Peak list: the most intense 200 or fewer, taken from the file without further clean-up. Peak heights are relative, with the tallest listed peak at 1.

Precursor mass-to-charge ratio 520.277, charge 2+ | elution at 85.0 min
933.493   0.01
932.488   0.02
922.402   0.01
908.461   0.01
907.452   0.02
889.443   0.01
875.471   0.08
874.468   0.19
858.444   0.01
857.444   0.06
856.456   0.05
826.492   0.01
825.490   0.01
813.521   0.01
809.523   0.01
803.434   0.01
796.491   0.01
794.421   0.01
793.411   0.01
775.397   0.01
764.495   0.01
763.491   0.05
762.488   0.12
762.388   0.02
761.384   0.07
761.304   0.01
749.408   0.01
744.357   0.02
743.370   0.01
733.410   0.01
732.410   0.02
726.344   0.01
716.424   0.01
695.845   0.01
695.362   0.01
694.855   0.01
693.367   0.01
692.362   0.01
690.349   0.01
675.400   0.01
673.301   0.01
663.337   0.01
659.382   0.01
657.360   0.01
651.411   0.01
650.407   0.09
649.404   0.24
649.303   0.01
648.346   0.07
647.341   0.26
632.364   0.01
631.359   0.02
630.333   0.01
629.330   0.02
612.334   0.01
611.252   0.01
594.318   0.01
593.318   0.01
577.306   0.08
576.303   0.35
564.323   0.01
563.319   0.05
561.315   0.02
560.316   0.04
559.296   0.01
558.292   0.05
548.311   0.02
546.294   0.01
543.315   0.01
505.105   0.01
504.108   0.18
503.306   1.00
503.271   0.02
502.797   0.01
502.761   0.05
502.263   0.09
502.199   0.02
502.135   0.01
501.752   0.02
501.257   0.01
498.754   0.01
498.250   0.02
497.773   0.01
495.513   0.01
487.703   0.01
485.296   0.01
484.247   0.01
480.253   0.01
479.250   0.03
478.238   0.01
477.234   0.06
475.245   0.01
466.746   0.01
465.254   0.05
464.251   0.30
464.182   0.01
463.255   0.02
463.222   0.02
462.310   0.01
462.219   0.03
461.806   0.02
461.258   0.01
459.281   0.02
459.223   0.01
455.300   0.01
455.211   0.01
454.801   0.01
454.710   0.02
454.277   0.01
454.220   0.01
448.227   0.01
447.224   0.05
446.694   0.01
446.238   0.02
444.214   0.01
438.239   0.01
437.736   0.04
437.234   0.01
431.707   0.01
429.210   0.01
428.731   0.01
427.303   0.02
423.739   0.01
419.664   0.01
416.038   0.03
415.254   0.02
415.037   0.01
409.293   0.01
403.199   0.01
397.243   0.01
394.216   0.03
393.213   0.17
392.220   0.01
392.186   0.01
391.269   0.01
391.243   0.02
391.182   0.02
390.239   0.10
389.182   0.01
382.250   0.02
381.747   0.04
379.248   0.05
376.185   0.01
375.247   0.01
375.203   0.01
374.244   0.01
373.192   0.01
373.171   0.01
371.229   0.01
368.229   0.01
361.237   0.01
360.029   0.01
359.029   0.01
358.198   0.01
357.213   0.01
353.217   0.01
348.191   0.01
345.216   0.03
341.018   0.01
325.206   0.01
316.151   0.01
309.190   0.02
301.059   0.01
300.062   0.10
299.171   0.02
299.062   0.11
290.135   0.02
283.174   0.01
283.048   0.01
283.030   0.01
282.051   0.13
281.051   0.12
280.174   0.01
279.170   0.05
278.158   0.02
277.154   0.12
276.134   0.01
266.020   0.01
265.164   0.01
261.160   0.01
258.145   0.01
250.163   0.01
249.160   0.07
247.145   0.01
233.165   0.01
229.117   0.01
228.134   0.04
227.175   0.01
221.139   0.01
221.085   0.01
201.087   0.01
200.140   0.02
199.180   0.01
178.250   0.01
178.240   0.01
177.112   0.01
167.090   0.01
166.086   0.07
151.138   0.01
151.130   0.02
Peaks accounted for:
576.30,b5
464.25,y4
647.34,b6
874.47,b8
393.21,y3
577.31,b5 13C
875.47,b8 13C
648.35,b6 13C
761.38,b7
166.09,y1
857.44,b8-NH3
477.23,b4
563.32,y5
465.25,y4 13C
447.22,y4-NH3
558.29,b5-H2O
279.17,y2
856.46,b8-H2O
394.22,y3 13C
629.33,b6-H2O
299.17,int ANL
762.39,b7 13C
744.36,b7-NH3
548.31,a5
446.24,y4-H2O
459.22,b4-H2O
376.19,y3-NH3
559.30,b5-H2O 13C
858.44,b8-NH3 13C
793.41,y7
692.36,y6
348.19,b3
280.17,y2 13C
448.23,y4-NH3 13C
261.16,y2-H2O
794.42,y7 13C
743.37,b7-H2O
375.20,y3-H2O
630.33,b6-H2O 13C
546.29,y5-NH3
775.40,y7-H2O
564.32,y5 13C
247.15,b2
167.09,y1 13C
478.24,b4 13C
693.37,y6 13C
Sequence: VFTEVANLF (very strong, 99%)
Intensity explained: 37%
From protein: Paired amphipathic helix protein Sin3b (SIN3B, O75182)
Species: Homo sapiens
Neutral mass: 1038.539 Da

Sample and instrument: Organism of origin: Homo sapiens. Sample conditions: material: CD34-enriched hematopoietic progenitor cells from mobilized blood; clinical group: benign (no hematological malignancy); extract: HLA class I peptides (W6/32 immunoaffinity); method: nano-LC-MS/MS, Orbitrap Fusion Lumos, CID, positive. Was there a digestion step? No, the peptides were measured without protease treatment. The technique used to fragment the peptides was CID.